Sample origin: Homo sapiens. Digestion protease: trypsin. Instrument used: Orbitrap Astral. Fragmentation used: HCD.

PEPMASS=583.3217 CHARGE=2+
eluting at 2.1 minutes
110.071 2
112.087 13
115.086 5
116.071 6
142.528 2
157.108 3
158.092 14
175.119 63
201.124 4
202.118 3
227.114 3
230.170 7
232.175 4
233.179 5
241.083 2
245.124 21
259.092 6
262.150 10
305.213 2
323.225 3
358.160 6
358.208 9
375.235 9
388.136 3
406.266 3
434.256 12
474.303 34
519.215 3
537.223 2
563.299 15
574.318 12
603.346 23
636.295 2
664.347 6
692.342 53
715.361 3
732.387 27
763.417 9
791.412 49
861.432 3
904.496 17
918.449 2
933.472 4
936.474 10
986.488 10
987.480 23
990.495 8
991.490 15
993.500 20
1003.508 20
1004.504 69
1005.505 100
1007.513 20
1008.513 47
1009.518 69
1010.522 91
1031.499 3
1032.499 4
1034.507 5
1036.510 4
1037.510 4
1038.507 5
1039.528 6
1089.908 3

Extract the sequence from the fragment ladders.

The precursor's neutral mass is 1164.629 Da, given m/z 583.3217 and charge 2+.

The y series is read from the C-terminus and starts from water plus a proton (19.018):
y1 175.119: +156.101 = R
y2 262.150: +87.031 = S
y3 375.235: +113.085 = L/I
y4 474.303: +99.068 = V
y5 603.346: +129.043 = E
y6 732.387: +129.041 = E
Remainder from the last y ion to MH+: 433.25 = E with the terminal +304.21

Beginning at a proton (1.007), read the b ions from the N-terminus:
b1 434.256: +433.249 = E with the terminal +304.21
b2 563.299: +129.043 = E
b3 692.342: +129.043 = E
b4 791.412: +99.070 = V
b5 904.496: +113.084 = L/I
Final b -> MH+ less water: 243.13 = a gap consistent with R + S

Peptide matched to the spectrum: [TMTpro]-EEEVLSR, computed mass 1164.631 Da. These steps cannot tell L from I.

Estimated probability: 99%
Marked peaks:
m/z 112.087: immonium R-NH3
m/z 157.108: y1-H2O
m/z 158.092: y1-NH3
m/z 175.119: y1
m/z 245.124: y2-NH3
m/z 262.150: y2
m/z 305.213: cleaved tag
m/z 358.160: int. EEV
m/z 358.208: y3-NH3
m/z 375.235: y3
m/z 406.266: a1
m/z 434.256: b1
m/z 474.303: y4
m/z 563.299: b2
m/z 574.318: p-H2O^2
m/z 603.346: y5
m/z 664.347: a3
m/z 692.342: b3
m/z 715.361: y6-NH3
m/z 732.387: y6
m/z 763.417: a4
m/z 791.412: b4
m/z 904.496: b5